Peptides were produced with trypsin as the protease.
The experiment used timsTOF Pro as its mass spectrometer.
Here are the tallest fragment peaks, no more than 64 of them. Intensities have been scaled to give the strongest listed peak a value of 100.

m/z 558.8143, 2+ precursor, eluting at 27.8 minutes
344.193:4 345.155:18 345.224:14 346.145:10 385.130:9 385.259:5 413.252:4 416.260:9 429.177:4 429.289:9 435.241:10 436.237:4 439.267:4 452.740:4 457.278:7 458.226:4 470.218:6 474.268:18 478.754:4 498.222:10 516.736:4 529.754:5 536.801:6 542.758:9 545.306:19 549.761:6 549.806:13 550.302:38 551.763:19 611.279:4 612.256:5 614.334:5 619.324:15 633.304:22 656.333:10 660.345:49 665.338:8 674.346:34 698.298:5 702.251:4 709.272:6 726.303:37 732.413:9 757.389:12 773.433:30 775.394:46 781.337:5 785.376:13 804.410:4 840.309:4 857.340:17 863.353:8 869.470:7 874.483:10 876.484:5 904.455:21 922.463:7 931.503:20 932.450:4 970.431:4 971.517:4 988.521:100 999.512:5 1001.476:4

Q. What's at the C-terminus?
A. R = arginine.

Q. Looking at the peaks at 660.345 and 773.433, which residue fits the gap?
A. A residue mass of 113.084, that of leucine or isoleucine (L/I), matches the observed gap of 113.088.

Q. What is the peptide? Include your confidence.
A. KGGTIWEAVR
Match probability: 0.99

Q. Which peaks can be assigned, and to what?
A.
345.224 → y(3) +AVR
474.268 → y(4) +E
660.345 → y(5) +W
773.433 → y(6) +I
874.483 → y(7) +T
931.503 → y(8) +G
988.521 → y(9) +G
344.193 → b(4)
457.278 → b(5) +I
439.267 → b(5)-H2O
549.806 → parent-H2O 2+
550.302 → parent-NH3 2+

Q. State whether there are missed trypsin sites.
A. Missed cleavages: 1; C-terminal to K1.